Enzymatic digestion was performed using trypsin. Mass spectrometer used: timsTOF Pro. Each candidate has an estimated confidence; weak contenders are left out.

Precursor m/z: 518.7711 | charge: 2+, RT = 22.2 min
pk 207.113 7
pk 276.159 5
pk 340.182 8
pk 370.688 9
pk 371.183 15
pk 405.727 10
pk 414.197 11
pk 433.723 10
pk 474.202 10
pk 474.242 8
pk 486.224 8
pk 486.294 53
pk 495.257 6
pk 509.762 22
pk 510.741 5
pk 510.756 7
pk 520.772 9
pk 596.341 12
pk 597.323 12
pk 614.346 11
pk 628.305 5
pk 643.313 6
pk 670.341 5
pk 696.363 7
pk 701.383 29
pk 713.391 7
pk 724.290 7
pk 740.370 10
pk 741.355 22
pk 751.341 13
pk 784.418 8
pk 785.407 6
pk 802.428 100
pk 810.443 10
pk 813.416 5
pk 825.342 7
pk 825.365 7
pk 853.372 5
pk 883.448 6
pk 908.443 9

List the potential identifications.
AYTSQPIEK
Reliability: 99%
Alternatives: none

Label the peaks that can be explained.
| m/z | ion |
|---|---|
| 207.113 | a2 |
| 276.159 | y2 |
| 414.197 | int(TSQP) |
| 474.242 | y8-H2O^2 |
| 486.294 | y4 |
| 509.762 | precursor-H2O^2 |
| 596.341 | y5-H2O |
| 597.323 | y5-NH3 |
| 614.346 | y5 |
| 701.383 | y6 |
| 784.418 | y7-H2O |
| 785.407 | y7-NH3 |
| 802.428 | y7 |

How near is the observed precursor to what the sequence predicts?
With a calculated m/z of 518.7691, the error comes to +3.8 ppm.

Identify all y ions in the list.
y2, y4, y5, y6 and y7.

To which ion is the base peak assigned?
The ion y7 accounts for m/z 802.428: the last 7 residues (TSQPIEK), charge 1+.

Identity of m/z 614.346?
The ion at m/z 614.346 is y5, corresponding to the last 5 residues (QPIEK), charge 1+.